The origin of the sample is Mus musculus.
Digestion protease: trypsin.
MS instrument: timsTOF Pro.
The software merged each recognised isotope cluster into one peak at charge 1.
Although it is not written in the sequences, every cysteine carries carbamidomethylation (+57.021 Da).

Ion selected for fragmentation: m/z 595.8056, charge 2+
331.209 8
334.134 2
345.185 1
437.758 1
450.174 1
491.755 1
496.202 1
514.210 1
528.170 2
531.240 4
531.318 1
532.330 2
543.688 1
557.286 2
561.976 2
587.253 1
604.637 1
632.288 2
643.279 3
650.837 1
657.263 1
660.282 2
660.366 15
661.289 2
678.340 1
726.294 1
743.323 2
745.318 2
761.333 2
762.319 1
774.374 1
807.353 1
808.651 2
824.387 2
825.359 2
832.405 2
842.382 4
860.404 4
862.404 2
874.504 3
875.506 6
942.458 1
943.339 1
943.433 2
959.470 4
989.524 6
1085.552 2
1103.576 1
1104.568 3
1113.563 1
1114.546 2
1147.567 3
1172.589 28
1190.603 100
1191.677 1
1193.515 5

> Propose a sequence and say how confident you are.
- SNDK(hib)ETVVGR (prob. 90%)

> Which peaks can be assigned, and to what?
331.21 -> y3 | 531.32 -> y5 | 660.37 -> y6 | 874.50 -> y7 | 437.76 -> y7^2 | 989.52 -> y8 | 1103.58 -> y9 | 531.24 -> b4 | 660.28 -> b5 | 761.33 -> b6 | 860.40 -> b7 | 959.47 -> b8 | 1085.55 -> y9-18 | 514.21 -> b4-17 | 743.32 -> b6-18 | 842.38 -> b7-18 | 942.46 -> b8-17 | 632.29 -> a5 | 832.41 -> a7 | 1190.60 -> precursor

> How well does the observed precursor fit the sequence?
The calculated m/z is 595.8042, so the error is +2.3 ppm.

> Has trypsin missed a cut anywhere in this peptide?
No.

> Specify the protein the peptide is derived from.
Cation-dependent mannose-6-phosphate receptor (M6pr, P24668), residues 97 to 106.

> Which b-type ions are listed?
b4, b5, b6, b7 and b8.